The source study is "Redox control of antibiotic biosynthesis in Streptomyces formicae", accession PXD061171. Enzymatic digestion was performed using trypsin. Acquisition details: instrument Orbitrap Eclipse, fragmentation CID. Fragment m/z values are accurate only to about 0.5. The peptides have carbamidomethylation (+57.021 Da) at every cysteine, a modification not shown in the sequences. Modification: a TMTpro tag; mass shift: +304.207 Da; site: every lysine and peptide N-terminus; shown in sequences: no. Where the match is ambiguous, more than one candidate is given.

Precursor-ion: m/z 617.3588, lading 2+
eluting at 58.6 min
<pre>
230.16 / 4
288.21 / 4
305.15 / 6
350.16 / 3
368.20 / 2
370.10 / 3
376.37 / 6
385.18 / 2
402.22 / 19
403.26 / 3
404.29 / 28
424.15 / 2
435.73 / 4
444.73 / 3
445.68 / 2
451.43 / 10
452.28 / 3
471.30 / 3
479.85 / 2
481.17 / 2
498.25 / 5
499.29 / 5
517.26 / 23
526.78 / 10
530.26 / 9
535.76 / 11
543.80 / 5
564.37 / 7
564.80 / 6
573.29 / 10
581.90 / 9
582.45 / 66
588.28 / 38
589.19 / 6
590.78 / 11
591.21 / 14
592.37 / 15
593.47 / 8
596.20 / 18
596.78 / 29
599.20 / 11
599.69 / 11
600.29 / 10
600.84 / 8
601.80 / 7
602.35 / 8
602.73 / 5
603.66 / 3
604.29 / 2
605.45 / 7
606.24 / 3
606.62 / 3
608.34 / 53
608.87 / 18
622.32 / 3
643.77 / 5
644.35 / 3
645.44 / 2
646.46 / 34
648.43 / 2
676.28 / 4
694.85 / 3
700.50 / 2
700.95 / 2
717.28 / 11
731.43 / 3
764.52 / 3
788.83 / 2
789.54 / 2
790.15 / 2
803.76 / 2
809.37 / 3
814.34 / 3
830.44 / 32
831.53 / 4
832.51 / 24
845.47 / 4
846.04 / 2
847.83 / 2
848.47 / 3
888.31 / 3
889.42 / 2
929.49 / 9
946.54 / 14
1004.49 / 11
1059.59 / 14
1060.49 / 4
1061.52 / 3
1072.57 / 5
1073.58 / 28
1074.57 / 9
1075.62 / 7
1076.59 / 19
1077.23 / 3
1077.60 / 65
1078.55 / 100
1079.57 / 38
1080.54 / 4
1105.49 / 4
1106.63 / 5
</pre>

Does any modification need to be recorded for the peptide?
No modifications to list.

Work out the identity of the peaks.
ion	m/z
y2	288.21
y3	402.22
y5	588.28
y6	717.28
y7	830.44
b1	404.29
b2	517.26
b3	646.46
b5	832.51
b6	946.54
b7	1059.59
y3-NH3	385.18
b6-NH3	929.49
a1	376.37
parent-H2O++	608.34
y3 M+1	403.26
y5 M+1	589.19
y7 M+1	831.53
b7 M+1	1060.49

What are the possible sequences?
{"VLEGENLR": "99%"}

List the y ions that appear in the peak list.
y2, y3, y5, y6 and y7.